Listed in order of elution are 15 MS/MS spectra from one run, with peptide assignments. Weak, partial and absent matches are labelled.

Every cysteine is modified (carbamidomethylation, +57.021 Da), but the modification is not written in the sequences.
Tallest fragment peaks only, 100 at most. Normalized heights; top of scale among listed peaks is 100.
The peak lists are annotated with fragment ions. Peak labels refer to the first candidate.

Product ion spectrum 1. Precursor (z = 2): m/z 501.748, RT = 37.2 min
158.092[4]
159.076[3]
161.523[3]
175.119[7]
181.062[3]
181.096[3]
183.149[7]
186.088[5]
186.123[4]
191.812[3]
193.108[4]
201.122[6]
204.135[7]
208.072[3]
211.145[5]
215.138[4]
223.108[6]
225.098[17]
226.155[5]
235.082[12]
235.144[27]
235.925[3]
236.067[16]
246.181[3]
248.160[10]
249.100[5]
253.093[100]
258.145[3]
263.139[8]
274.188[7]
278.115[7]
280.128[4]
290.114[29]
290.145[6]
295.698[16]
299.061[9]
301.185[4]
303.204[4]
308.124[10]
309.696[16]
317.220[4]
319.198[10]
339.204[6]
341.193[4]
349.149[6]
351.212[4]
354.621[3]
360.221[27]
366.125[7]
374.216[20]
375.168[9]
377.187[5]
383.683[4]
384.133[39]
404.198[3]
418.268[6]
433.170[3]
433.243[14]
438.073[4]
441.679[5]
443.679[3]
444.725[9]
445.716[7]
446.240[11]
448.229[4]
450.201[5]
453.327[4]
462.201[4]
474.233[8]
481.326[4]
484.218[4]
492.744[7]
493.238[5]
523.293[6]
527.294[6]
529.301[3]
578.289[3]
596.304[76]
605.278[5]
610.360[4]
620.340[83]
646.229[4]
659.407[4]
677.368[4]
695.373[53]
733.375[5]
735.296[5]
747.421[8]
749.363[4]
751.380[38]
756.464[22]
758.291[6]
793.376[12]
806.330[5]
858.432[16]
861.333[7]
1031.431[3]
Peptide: no confident match
Several fragments fit a peptide of similar m/z: RKPVHEPLQTGIK (3+, m/z 501.63): y3 317.220, y4 418.268, b4 481.326, y6 659.407, b6 747.421, y7 756.464

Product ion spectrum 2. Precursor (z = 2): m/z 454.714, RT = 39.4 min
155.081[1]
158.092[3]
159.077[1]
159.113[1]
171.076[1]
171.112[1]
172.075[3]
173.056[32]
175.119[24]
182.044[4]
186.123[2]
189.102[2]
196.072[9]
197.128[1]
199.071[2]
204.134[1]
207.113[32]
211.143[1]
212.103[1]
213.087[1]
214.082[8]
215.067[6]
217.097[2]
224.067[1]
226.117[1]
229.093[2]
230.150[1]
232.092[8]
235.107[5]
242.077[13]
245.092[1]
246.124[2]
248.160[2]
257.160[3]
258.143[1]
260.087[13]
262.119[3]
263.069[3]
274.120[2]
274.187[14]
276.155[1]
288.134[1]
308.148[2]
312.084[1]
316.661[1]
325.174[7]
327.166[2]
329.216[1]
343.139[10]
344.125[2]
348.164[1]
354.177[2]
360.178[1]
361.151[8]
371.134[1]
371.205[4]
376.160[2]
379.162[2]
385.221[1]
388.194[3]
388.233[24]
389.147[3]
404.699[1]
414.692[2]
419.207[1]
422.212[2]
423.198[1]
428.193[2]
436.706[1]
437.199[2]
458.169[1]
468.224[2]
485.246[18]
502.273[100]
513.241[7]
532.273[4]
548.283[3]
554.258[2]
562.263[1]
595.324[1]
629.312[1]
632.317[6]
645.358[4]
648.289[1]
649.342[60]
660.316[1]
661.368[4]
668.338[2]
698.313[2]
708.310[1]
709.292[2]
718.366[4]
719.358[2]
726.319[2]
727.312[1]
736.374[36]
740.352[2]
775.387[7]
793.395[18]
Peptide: unknown

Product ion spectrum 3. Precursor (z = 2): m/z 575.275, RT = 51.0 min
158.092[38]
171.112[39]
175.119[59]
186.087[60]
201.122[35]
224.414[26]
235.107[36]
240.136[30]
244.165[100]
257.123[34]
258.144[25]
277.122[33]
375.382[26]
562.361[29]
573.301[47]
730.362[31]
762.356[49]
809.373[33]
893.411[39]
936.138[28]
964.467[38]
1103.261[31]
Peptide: no peptide assigned

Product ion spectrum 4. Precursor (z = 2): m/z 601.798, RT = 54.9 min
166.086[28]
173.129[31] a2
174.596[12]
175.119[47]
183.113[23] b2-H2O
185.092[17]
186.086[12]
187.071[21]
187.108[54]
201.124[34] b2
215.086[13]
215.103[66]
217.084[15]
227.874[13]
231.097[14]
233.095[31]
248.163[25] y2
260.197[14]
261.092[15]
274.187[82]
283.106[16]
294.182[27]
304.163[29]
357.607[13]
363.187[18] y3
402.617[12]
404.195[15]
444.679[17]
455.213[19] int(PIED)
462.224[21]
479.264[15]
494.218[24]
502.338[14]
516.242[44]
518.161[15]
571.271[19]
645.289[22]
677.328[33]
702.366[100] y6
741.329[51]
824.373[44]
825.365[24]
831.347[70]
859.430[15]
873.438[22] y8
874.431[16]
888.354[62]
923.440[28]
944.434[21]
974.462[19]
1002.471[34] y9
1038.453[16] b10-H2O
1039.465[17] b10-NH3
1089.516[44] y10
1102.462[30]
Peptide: LSEGNPIEDTK
Probability: 90%
Runners-up: none
Probably co-isolated: VDVM[Oxidation]DM[Oxidation]GQFK (2+, m/z 601.26): b2 215.103, y2 294.182, y4 479.264, y6 741.329, y7 888.354, y9 1102.462

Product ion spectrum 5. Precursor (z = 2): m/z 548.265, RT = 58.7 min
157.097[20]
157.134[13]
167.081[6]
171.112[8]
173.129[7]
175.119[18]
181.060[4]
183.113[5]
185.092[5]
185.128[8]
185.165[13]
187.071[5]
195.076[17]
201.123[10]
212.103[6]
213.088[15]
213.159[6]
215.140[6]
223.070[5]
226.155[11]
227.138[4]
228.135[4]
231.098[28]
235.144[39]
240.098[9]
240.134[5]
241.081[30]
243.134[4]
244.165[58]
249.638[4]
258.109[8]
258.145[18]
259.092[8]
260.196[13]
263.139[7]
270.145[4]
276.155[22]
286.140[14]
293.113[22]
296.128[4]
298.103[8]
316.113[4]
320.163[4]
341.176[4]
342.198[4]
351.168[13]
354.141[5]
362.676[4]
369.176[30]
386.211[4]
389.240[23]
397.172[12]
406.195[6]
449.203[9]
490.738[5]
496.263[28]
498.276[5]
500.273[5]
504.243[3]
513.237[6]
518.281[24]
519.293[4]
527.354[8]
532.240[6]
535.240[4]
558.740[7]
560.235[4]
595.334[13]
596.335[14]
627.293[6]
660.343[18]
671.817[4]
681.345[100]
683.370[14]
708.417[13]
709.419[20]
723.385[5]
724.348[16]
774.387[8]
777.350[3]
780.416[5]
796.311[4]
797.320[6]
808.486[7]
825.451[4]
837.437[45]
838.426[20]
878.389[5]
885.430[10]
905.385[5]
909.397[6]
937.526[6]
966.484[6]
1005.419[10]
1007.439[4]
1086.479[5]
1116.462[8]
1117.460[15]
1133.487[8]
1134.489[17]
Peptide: unknown

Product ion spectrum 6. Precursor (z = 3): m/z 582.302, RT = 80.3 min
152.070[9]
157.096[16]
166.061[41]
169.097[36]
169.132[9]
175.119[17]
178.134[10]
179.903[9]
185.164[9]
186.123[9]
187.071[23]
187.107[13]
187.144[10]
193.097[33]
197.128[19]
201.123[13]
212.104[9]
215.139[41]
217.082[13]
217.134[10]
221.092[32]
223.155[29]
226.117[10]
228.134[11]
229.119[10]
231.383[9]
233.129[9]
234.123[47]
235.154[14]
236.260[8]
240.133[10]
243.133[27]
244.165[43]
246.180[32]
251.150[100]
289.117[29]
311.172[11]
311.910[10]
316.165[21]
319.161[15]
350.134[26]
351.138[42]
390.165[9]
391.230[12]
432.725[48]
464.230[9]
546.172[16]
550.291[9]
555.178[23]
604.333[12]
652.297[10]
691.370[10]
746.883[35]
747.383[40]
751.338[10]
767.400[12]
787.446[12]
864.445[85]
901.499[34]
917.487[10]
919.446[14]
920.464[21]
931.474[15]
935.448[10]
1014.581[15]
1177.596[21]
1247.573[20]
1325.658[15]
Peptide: not identified

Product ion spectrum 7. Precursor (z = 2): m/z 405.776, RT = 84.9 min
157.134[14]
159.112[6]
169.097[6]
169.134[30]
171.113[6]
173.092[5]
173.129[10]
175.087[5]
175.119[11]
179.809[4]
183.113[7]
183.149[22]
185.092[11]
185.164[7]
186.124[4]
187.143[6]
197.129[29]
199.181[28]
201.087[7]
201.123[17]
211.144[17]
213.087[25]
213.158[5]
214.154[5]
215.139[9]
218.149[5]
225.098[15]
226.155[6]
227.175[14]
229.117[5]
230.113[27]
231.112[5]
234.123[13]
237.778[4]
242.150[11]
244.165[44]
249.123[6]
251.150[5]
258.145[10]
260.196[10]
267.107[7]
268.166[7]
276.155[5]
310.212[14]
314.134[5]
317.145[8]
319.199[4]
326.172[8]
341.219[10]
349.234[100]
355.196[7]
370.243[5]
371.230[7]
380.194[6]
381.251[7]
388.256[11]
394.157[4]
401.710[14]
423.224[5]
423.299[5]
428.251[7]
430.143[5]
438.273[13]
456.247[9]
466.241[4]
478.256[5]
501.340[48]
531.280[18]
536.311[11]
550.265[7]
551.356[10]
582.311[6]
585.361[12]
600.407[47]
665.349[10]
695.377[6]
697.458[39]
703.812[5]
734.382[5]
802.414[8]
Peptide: none found

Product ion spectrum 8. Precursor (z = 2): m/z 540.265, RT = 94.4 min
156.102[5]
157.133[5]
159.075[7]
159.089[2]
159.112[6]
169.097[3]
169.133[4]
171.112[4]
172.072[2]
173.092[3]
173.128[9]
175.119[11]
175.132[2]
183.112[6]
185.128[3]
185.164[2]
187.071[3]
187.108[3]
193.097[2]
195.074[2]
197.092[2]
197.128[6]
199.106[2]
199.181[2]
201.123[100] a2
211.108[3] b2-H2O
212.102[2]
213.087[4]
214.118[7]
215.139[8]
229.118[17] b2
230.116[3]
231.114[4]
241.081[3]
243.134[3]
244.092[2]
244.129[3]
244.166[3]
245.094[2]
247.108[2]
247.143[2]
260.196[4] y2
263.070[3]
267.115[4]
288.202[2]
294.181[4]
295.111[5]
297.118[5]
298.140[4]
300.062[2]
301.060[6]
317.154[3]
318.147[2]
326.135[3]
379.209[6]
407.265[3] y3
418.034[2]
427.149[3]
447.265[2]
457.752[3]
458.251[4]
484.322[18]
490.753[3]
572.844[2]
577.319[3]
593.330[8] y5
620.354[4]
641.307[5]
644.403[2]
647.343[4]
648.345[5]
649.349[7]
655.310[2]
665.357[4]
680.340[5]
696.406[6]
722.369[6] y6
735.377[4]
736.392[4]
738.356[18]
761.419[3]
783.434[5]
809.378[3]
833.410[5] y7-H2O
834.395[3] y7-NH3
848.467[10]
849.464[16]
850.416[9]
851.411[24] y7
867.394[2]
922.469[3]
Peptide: DIEEGEFLK
Probability: 65%
Runners-up: none
Probably co-isolated: VNEPFDFGR (2+, m/z 540.76): y1 175.119, b2 214.118, y3 379.209, y5 641.307, y6 738.356, y7 867.394

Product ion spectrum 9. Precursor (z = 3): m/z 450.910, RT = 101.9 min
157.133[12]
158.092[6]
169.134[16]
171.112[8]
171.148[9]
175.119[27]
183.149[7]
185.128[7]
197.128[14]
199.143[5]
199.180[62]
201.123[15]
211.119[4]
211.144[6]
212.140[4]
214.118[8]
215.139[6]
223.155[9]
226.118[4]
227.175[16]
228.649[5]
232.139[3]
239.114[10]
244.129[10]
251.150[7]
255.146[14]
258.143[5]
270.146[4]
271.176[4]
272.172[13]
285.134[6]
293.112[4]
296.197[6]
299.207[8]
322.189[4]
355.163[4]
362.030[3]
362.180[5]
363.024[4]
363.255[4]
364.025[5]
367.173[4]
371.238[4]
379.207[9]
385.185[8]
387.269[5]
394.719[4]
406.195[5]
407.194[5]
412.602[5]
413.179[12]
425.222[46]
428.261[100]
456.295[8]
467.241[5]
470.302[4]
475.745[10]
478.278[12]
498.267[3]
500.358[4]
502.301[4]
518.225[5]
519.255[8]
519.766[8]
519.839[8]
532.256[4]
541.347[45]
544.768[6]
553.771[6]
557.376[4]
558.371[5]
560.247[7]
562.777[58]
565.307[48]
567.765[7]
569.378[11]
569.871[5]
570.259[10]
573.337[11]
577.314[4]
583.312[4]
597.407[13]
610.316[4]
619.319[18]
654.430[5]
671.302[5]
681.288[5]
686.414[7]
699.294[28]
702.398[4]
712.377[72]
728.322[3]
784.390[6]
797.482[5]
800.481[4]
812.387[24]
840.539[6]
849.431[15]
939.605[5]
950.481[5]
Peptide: unassigned
Several fragments fit a peptide of similar m/z: KDYYEILGVPR (3+, m/z 451.58): y1 175.119, b2 244.129, y2 272.172, y3 371.238, b3 407.194, y4 428.261, y5 541.347, b4 570.259, y6 654.430, b5 699.294, b6 812.387

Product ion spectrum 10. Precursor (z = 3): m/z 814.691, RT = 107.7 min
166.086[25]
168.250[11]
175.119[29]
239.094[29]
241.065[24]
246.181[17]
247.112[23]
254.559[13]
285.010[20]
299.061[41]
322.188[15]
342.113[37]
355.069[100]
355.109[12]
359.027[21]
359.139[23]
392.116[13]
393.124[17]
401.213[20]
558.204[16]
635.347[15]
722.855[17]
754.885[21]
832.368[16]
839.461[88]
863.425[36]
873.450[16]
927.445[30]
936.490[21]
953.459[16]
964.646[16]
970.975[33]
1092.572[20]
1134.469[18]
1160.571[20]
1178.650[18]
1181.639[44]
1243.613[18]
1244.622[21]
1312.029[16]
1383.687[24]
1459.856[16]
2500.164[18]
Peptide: no reliable match

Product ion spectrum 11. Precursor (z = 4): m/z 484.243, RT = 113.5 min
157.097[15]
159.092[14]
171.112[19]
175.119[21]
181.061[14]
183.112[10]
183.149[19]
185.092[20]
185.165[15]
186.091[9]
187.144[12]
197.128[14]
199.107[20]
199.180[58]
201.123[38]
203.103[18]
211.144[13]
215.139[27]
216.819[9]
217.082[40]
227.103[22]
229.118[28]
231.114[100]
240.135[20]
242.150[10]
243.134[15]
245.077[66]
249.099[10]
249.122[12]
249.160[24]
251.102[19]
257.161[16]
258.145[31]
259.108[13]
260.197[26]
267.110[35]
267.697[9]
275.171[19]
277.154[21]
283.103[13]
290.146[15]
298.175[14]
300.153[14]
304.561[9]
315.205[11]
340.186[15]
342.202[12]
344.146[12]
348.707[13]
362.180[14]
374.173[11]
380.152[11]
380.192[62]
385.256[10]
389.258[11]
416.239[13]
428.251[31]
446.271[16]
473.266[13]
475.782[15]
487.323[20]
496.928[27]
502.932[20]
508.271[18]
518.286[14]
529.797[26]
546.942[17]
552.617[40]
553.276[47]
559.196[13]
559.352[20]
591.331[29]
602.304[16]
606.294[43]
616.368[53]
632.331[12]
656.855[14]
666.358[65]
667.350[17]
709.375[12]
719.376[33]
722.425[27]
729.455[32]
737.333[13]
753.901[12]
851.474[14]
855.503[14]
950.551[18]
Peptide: no reliable match

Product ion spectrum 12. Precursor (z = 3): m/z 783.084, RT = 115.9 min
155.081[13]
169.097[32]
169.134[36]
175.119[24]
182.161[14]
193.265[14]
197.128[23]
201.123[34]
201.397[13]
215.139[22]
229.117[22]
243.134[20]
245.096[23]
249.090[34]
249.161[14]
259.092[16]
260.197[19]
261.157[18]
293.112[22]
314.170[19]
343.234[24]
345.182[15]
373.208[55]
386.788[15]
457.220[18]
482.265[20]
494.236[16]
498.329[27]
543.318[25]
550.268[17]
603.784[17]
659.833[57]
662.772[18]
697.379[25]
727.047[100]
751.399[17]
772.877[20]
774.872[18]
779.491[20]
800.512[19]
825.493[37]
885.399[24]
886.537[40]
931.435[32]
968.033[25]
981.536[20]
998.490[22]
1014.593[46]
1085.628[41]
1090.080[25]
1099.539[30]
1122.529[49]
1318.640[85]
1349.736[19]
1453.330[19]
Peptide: no reliable match

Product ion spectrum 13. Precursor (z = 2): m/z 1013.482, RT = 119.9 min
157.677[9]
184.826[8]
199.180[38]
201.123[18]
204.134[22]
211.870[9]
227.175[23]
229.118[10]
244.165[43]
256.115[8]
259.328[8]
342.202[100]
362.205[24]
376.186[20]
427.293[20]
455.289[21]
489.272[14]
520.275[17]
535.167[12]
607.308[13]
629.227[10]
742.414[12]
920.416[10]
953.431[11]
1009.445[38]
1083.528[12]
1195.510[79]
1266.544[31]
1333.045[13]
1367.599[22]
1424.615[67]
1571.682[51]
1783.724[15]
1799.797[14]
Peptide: none found

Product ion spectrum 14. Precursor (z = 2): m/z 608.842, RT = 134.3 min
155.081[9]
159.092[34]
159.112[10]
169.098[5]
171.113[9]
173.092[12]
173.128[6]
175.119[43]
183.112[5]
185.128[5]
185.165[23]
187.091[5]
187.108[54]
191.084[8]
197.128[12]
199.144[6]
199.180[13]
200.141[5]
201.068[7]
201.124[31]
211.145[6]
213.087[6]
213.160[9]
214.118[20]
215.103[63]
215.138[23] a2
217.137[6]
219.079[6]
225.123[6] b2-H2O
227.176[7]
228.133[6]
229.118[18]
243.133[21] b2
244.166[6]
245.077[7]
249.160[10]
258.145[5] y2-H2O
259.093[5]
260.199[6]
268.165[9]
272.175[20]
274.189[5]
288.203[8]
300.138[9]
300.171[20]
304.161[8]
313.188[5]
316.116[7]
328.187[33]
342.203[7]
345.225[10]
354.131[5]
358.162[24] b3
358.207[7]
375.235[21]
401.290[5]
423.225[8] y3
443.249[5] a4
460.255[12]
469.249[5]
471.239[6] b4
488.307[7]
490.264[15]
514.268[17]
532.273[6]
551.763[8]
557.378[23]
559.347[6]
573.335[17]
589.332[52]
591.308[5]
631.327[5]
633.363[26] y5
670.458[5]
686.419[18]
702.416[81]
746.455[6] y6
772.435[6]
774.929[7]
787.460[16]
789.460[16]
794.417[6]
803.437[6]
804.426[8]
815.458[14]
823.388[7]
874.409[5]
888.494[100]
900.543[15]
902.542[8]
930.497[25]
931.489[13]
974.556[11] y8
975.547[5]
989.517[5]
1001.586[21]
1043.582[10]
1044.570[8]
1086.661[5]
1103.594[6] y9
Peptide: LEDLIPLFEK
Probability: 55%
Runners-up: none

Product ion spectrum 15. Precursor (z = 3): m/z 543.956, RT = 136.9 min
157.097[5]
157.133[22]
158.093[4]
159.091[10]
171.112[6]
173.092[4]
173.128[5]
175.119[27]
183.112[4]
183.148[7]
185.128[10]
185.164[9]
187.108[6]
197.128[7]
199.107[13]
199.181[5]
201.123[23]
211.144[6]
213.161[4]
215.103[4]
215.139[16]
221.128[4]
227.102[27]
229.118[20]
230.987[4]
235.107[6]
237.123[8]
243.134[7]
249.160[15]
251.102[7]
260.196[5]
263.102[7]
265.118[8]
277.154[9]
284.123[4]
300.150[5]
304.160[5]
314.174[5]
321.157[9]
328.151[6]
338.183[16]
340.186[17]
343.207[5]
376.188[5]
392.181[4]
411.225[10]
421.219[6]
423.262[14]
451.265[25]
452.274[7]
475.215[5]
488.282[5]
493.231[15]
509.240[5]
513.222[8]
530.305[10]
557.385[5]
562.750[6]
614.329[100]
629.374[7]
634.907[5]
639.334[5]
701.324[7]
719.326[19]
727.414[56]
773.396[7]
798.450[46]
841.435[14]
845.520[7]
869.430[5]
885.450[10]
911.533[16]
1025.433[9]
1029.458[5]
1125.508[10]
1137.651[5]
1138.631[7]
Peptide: no peptide assigned

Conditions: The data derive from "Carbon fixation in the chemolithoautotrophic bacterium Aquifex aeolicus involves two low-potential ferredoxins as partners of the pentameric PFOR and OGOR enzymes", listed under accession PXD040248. Source species: Aquifex aeolicus. Shotgun proteomic profiling of the chemolithoautotrophic hyperthermophile Aquifex aeolicus grown on hydrogen, thiosulfate and CO2, to check which carbon fixation enzymes (reverse TCA cycle, putative Wood-Ljungdahl-like pathway) are produced. These two runs are duplicate total-protein extracts prepared with the S-Trap method; there is no experimental contrast. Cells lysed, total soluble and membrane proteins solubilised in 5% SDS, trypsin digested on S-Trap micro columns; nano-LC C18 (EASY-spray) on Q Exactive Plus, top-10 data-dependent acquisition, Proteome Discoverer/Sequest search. Sample conditions: strain: VF5; material: cells; medium: SME mineral medium with thiosulfate under H2/CO2; time: late exponential phase; extract: total protein extract (5% SDS), S-Trap digestion. Protease for the digest: trypsin. Fragmented by HCD.